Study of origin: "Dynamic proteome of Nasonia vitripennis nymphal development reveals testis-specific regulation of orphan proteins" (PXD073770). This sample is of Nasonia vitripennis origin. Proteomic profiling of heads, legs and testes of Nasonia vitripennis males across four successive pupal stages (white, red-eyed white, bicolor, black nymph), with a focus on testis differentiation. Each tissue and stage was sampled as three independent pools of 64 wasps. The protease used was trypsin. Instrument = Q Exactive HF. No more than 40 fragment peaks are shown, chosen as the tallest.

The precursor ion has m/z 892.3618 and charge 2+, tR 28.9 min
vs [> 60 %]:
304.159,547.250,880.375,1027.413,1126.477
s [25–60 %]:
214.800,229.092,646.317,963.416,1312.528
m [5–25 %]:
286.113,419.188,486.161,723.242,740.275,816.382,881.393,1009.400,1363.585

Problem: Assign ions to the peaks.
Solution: 304.159 [y2 +ER] | 419.188 [y3 +D] | 547.250 [y5 +GA] | 646.317 [y6 +V] | 880.375 [y8 +SM(ox)] | 1027.413 [y9 +M(ox)] | 1126.477 [y10 +V] | 1312.528 [y12 +DA] | 229.092 [b2 +NN] | 286.113 [b3 +G] | 816.382 [y8-64] | 963.416 [y9-64] | 1009.400 [y9-18] | 740.275 [b8-17]

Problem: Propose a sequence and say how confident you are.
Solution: NNGADDAVM(ox)SM(ox)VGADER (secure, 99%)